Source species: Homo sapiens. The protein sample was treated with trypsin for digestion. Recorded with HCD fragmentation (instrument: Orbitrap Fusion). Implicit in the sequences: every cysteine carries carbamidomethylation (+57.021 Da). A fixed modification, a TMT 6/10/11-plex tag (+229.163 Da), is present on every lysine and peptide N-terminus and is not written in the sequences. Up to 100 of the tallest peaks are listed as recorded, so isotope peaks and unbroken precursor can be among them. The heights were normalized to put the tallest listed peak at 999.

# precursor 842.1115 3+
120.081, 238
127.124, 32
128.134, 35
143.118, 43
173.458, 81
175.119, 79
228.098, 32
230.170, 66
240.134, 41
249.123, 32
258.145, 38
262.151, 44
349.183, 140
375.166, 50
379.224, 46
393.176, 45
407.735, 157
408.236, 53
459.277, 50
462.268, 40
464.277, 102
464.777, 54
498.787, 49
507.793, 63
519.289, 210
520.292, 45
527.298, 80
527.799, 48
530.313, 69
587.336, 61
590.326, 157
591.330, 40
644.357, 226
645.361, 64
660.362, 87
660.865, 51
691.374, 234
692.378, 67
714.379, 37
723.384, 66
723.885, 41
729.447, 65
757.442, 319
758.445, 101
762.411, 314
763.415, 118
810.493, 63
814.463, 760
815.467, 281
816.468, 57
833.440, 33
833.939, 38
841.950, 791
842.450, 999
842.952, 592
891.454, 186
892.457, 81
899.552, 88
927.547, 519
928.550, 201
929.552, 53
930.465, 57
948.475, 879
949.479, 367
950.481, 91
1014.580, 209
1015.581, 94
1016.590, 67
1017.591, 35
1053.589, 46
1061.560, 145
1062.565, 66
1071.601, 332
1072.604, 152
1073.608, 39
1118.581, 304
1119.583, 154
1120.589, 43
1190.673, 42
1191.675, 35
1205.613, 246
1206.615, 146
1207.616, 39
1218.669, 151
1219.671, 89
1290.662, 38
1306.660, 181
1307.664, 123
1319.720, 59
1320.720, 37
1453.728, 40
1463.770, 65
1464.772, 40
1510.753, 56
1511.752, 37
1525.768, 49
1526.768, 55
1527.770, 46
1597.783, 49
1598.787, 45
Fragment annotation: imm(F) 120.081, reporter ion 127.124, reporter ion 128.134, y1 175.119, intact tag 230.170, internal GIS-H2O 240.134, internal FT 249.123, internal GIS 258.145, y2 262.151, y3 349.183, internal SGFT 393.176, b2 459.277, y4 462.268, y5 519.289, y5 isotope 520.292, b3 530.313, b4 587.336, y6 590.326, y6 isotope 591.330, b5 644.357, b5 isotope 645.361, y7 691.374, y7 isotope 692.378, a6 729.447, b6 757.442, b6 isotope 758.445, y8 762.411, y8 isotope 763.415, b7 814.463, b7 isotope 815.467, b7 2nd isotope 816.468, y9 891.454, y9 isotope 892.457, a8 899.552, b8 927.547, b8 isotope 928.550, b8 2nd isotope 929.552, y10-H2O 930.465, y10 948.475, y10 isotope 949.479, y10 2nd isotope 950.481, b9 1014.580, b9 isotope 1015.581, b9 2nd isotope 1016.590, b9 3rd isotope 1017.591, b10-H2O 1053.589, y11 1061.560, y11 isotope 1062.565, b10 1071.601, b10 isotope 1072.604, b10 2nd isotope 1073.608, y12 1118.581, y12 isotope 1119.583, y12 2nd isotope 1120.589, a11 1190.673, a11 isotope 1191.675, y13 1205.613, y13 isotope 1206.615, y13 2nd isotope 1207.616, b11 1218.669, b11 isotope 1219.671, y14 1306.660, y14 isotope 1307.664, b12 1319.720, b12 isotope 1320.720, y15 1453.728, b14 1463.770, b14 isotope 1464.772, y16 1510.753, y16 isotope 1511.752, y17 1597.783, y17 isotope 1598.787
Sequence: TQAGGLGISGFTSGLGEATAGLSSR, 99%
Modified residues: only the fixed ones; Calculated mass: 2523.3132 Da; Precursor error: -0.2 ppm; Intensity explained: 72%; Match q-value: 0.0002; Organism: Homo sapiens